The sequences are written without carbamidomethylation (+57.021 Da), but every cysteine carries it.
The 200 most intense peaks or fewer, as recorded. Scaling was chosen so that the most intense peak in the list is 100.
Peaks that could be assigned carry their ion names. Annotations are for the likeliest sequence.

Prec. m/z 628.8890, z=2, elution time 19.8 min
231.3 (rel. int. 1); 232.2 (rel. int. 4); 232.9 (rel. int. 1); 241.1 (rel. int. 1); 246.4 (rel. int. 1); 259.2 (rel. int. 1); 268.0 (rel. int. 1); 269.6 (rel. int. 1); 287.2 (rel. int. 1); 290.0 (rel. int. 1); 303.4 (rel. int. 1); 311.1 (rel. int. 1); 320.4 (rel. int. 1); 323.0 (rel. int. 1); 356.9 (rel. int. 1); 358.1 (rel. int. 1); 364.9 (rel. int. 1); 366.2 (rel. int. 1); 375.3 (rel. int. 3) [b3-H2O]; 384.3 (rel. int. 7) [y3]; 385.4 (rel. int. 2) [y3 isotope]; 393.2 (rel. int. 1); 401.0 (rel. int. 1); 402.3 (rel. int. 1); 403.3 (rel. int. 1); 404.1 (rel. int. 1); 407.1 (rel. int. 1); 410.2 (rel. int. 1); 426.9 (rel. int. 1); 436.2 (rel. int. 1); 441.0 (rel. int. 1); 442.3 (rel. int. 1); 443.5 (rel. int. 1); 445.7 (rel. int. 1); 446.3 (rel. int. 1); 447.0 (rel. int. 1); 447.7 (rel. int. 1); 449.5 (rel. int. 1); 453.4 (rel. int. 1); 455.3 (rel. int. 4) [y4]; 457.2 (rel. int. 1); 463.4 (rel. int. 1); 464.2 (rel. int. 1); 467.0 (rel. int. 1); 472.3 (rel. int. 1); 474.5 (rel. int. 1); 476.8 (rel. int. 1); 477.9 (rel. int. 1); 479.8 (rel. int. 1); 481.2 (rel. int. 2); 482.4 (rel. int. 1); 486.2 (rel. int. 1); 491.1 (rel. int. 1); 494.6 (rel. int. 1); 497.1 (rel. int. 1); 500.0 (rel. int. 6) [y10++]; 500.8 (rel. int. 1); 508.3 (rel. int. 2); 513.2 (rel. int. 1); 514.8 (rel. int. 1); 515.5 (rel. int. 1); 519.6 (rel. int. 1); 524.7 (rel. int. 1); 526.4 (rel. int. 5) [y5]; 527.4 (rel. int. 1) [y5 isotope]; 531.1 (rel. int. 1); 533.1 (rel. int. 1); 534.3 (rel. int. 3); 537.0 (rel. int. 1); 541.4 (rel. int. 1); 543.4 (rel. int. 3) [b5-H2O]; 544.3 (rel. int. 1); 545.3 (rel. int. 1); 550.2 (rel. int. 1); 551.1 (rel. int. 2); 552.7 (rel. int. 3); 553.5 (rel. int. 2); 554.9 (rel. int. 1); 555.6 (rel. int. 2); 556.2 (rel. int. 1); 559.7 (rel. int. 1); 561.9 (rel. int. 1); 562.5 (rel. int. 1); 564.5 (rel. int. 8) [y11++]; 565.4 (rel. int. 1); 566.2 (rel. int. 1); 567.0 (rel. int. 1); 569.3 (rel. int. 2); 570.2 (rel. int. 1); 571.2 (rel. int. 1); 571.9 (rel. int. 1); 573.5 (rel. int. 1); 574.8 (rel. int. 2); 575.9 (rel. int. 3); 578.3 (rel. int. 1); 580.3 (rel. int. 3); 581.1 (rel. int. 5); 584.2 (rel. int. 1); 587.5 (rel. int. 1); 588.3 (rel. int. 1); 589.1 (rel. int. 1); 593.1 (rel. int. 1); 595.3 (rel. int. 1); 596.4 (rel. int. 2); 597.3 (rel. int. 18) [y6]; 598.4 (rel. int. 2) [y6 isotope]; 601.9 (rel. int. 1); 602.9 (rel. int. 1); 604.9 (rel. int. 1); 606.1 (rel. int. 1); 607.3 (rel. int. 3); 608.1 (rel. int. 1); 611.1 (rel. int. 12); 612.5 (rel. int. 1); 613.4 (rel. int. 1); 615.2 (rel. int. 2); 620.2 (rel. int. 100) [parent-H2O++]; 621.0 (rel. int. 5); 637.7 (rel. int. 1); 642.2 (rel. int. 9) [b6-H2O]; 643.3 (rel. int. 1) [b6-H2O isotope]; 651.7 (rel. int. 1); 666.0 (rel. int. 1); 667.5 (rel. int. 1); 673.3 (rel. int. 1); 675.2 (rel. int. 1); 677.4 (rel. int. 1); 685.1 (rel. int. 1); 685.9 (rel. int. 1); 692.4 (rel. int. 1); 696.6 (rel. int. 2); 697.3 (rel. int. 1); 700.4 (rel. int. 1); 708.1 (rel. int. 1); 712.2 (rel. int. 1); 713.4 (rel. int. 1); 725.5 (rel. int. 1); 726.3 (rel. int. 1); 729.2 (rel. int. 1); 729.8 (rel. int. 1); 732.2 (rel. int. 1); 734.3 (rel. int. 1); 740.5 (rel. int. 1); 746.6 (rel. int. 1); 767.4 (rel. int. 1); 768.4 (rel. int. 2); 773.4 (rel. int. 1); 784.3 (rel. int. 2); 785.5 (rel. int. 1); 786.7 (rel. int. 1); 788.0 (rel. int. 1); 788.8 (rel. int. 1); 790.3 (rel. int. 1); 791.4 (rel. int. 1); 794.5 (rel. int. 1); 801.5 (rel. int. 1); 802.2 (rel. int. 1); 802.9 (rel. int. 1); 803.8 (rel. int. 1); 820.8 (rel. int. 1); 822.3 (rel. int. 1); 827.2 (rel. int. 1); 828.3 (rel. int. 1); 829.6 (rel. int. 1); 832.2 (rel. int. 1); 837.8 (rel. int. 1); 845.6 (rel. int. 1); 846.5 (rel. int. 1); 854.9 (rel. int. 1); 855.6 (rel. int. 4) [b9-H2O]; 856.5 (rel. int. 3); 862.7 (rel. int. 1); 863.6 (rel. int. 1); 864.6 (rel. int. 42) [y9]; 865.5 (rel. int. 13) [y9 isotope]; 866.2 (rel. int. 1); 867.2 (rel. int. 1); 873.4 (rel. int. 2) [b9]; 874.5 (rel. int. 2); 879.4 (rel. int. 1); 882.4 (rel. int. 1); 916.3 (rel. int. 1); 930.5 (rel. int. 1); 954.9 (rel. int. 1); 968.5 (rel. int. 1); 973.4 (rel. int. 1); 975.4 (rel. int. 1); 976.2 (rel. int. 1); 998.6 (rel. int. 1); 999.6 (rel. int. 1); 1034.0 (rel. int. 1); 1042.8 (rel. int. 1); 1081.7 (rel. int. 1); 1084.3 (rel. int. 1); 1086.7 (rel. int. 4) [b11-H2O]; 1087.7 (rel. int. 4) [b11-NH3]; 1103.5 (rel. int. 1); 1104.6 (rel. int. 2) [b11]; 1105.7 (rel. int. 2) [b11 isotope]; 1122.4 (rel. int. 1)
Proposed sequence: EEK[+6.0201]PAVAAAPK[+6.0201]K[+6.0201]
Chance of being right: 99%
PTMs: a heavy SILAC label on K3, a heavy SILAC label on K11 and a heavy SILAC label on K12 | Elemental formula: C37[13C]18H95N15O17 | Share of listed intensity explained: 60% | Cleavages seen: 8 of 11 | Taxon: Mus musculus | Neutral mass: 1255.763 Da | Order not shown by the fragments: P4-V6, P10-K11

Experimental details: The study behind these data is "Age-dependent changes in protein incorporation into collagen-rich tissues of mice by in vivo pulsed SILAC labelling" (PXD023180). Sample species: Mus musculus. Recorded for this sample: treatment: pulsed SILAC heavy lysine diet. Protease for the digest: trypsin. Frag. method: CID. Fragment masses are of low resolution, good to about 0.5 m/z.